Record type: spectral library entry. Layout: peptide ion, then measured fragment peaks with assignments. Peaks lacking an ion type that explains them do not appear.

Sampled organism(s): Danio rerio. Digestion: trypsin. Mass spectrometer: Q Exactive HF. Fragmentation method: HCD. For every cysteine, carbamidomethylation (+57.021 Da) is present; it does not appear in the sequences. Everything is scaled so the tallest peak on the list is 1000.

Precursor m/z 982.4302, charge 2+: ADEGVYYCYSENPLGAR
136.076 / 354 [imm. Y]
175.119 / 180 [y1]
187.072 / 344 [b2]
302.096 / 132 [internal DEG]
303.178 / 121 [y3]
373.133 / 261 [b4]
444.212 / 157 [a5]
472.204 / 179 [b5]
513.316 / 234 [y5]
627.358 / 230 [y6]
756.399 / 184 [y7]
843.429 / 406 [y8]
973.434 / 180 [precursor-H2O 2+]
1006.497 / 577 [y9]
1166.524 / 946 [y10]
1329.587 / 958 [y11]
1492.669 / 1000 [y12]
Confidence: almost certain

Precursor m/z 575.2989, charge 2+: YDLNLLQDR
136.076 / 1000 [imm. Y]
175.119 / 299 [y1]
251.103 / 127 [a2]
279.098 / 183 [b2]
418.205 / 136 [y3]
531.289 / 213 [y4]
644.373 / 143 [y5]
871.498 / 171 [y7]
986.526 / 123 [y8]
Confidence: almost certain

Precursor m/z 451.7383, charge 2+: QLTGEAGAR
112.087 / 91 [imm. R-NH3]
129.113 / 90 [imm. R]
158.093 / 93 [y1-NH3]
175.119 / 862 [y1]
214.155 / 423 [a2]
224.140 / 870 [b2-H2O]
225.123 / 132 [b2-NH3]
242.151 / 87 [b2]
246.158 / 129 [y2]
252.135 / 108 [y5 2+]
303.178 / 158 [y3]
326.174 / 97 [b3-NH3]
374.215 / 541 [y4]
442.735 / 620 [precursor-H2O 2+]
503.258 / 166 [y5]
560.281 / 456 [y6]
661.329 / 1000 [y7]
774.412 / 142 [y8]
Confidence: almost certain

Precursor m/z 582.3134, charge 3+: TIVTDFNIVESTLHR
110.072 / 30 [imm. H]
120.081 / 170 [imm. F]
173.129 / 41 [internal VT-CO]
175.120 / 100 [y1]
187.145 / 1000 [a2]
201.124 / 58 [internal VT]
215.140 / 314 [b2]
228.134 / 32 [internal NI]
262.118 / 81 [internal FN]
298.140 / 32 [internal VTD-H2O]
312.182 / 51 [y2]
316.151 / 51 [internal VTD]
377.148 / 53 [internal DFN]
425.262 / 33 [y3]
478.195 / 60 [internal TDFN]
526.310 / 44 [y4]
608.331 / 36 [y10 2+]
613.344 / 123 [y5]
716.366 / 53 [y12 2+]
724.373 / 35 [y6-H2O]
742.386 / 291 [y6]
765.903 / 38 [y13 2+]
766.398 / 43 [y13 2+ 13C]
841.453 / 440 [y7]
954.535 / 130 [y8]
1068.580 / 103 [y9]
1215.648 / 36 [y10]
1216.648 / 38 [y10 13C]
1330.682 / 58 [y11]
Confidence: almost certain

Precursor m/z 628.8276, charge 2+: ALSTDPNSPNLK
129.103 / 389 [y1-H2O]
130.086 / 108 [y1-NH3]
147.113 / 320 [y1]
157.134 / 836 [a2]
185.129 / 517 [b2]
272.162 / 140 [b3]
304.118 / 139 [internal STD]
385.217 / 228 [y7 2+]
471.296 / 214 [y4]
558.329 / 131 [y5]
619.828 / 147 [precursor-H2O 2+]
769.422 / 1000 [y7]
884.455 / 232 [y8]
985.502 / 218 [y9]
1072.530 / 491 [y10]
Confidence: almost certain